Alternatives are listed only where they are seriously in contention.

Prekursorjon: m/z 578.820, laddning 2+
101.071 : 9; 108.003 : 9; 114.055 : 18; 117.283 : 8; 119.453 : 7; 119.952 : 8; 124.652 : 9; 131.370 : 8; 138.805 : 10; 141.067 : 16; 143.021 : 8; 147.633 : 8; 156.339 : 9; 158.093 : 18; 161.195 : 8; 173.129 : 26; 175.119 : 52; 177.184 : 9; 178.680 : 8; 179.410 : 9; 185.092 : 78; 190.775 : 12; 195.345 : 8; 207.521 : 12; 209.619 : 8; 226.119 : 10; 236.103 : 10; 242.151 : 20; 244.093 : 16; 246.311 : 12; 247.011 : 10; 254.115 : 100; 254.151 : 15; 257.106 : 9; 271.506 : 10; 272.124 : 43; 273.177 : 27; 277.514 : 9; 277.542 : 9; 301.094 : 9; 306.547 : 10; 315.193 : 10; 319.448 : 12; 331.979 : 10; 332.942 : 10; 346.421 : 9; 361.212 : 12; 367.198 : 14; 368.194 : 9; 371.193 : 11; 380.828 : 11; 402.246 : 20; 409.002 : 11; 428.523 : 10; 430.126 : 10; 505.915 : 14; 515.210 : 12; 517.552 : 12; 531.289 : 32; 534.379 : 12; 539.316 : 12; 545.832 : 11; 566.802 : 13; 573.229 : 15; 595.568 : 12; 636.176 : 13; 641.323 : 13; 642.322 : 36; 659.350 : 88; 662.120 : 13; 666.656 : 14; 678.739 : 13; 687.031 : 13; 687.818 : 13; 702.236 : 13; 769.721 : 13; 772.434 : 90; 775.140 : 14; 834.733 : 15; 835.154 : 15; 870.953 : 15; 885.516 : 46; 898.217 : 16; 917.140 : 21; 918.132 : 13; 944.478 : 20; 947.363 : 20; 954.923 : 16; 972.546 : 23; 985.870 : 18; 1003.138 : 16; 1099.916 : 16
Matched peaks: 101.071: imm. Q, 114.055: b1, 158.093: y1-NH3, 175.119: y1, 185.092: b2, 242.151: internal LQ, 244.093: internal EN, 254.115: b3-H2O, 272.124: b3, 367.198: b4-H2O, 371.193: internal LQE, 402.246: y3, 531.289: y4, 642.322: y5-NH3, 659.350: y5, 772.434: y6, 885.516: y7, 972.546: y8
Top candidate: (ac)-AASLLQENLR (confident)
Share of listed intensity explained: 44%
Cleavages seen: 8 of 9
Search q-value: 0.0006
From protein: DNA-dependent protein kinase catalytic subunit (MGAL_10B012169, A0A8B6CPA8)

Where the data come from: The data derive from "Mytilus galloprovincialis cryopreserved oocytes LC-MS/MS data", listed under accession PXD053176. Organism of origin: Mytilus galloprovincialis. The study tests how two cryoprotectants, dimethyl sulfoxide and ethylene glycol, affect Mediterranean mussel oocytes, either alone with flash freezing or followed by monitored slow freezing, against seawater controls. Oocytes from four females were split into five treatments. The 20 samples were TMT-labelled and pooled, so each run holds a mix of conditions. Sample conditions: material: oocytes; multiplexed conditions: seawater control, DMSO 1.5 M, ethylene glycol 1.5 M, each cryoprotectant with flash freezing or monitored slow freezing; fraction: 2. Protein cleavage by trypsin. MS/MS acquired on LTQ Orbitrap Elite.